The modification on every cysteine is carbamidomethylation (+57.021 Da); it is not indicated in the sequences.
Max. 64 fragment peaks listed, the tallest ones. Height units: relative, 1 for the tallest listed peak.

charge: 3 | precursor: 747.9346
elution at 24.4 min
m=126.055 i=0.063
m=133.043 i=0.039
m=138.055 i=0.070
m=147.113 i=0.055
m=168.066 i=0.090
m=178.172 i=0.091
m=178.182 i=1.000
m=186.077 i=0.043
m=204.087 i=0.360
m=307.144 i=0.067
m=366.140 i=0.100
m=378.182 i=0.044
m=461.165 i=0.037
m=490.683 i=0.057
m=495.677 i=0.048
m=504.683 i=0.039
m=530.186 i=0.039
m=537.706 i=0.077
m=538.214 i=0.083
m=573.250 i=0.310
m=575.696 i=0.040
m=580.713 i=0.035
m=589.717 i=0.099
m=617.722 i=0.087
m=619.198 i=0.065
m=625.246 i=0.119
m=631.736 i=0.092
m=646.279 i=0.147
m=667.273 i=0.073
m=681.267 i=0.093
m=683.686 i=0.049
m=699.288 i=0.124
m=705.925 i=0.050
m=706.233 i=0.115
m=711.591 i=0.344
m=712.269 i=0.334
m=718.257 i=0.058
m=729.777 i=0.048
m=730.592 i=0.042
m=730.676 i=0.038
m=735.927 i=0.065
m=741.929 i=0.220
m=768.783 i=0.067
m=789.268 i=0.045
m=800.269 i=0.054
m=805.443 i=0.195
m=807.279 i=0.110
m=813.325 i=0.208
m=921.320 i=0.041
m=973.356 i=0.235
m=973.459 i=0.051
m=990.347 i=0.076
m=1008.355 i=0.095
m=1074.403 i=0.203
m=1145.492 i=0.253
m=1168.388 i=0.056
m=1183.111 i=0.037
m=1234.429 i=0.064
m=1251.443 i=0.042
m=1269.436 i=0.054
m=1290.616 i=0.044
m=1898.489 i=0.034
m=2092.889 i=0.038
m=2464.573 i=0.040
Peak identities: 133.04 -> C(cam) immonium | 147.11 -> y1 | 307.14 -> y2 | 378.18 -> y3 | 537.71 -> y9^2 | 538.21 -> y4 | 617.72 -> y10^2 | 619.20 -> b5 | 625.25 -> y5 | 706.23 -> b6 | 718.26 -> y13^2 | 741.93 -> p-H2O^3 | 768.78 -> y14^2 | 789.27 -> b7-H2O | 807.28 -> b7 | 813.33 -> y7 | 921.32 -> b9 | 973.36 -> y8 | 990.35 -> b10-H2O | 1008.36 -> b10 | 1074.40 -> y9 | 1168.39 -> b11 | 1234.43 -> y10 | 1269.44 -> b12
ID: PNCSCSTGGSCTCTSSCACK - very high, 99%
Modifications: only the fixed ones
Elemental formula: C79H132N28O36S6
Theoretical neutral mass: 2240.7683 Da
Error: +6.1 ppm
Share of listed intensity explained: 32%
Cleavages seen: 13 of 19
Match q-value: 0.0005
Protein match: Metallothionein-1 (Mt1, P02802)
Location: 3-22
Precursor neutral mass: 2240.782 Da
Cleavage: one end was not made by the enzyme
Stretches of unproven order: P1-C5, T14-S15

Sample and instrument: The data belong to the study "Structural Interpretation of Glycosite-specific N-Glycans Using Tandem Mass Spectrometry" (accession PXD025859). Proteins were subjected to digestion with trypsin. Acquired on Orbitrap Fusion Lumos with HCD.